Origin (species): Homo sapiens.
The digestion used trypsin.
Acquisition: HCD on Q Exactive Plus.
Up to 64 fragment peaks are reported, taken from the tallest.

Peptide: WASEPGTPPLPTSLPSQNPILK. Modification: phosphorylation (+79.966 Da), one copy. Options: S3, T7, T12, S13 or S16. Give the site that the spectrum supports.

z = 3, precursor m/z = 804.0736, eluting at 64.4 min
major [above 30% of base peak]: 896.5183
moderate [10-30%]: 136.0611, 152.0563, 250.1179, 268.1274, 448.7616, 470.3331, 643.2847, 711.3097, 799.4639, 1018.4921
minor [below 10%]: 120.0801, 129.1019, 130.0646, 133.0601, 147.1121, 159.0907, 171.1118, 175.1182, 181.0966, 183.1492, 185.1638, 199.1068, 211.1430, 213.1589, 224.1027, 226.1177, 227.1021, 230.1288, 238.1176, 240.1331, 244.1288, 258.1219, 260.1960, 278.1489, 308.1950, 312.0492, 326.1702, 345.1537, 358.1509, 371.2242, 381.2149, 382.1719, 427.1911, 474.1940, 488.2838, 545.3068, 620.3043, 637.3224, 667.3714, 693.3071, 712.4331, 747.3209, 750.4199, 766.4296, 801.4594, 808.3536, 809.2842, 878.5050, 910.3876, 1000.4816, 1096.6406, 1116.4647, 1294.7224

Evidence: b3 at 345.1537 and b4 at 474.1940. Fits T7. Does not fit S3. Ion(s) y15++ at 801.4594, b10 at 1116.4647 and y12 at 1294.7224: match for T7, no match for T12. For y10 at 1096.6406, b10 at 1116.4647 and y12 at 1294.7224, T7 gives a match and placement on S13 gives none. The site is T7, and the peptide is written WASEPGT(+79.97)PPLPTSLPSQNPILK.

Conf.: confident
Assignments: 147.1121 y1 | 260.1960 y2 | 470.3331 y4 | 712.4331 y6 | 799.4639 y7 | 896.5183 y8 | 448.7616 y8++ | 1096.6406 y10 | 1294.7224 y12 | 801.4594 y15++ | 258.1219 b2 | 345.1537 b3 | 474.1940 b4 | 809.2842 b7 | 1116.4647 b10 | 129.1019 y1-H2O | 878.5050 y8-H2O | 711.3097 b7-H3PO4 | 808.3536 b8-H3PO4 | 1018.4921 b10-H3PO4 | 230.1288 a2 | 171.1118 PT-CO internal | 181.0966 PT-H2O internal | 183.1492 PL-CO internal | 199.1068 PT internal | 211.1430 PL internal | 227.1021 EP internal | 308.1950 PPL internal | 427.1911 PSQN internal | 643.2847 PGT(+79.97)PPL internal | 159.0907 Imm-W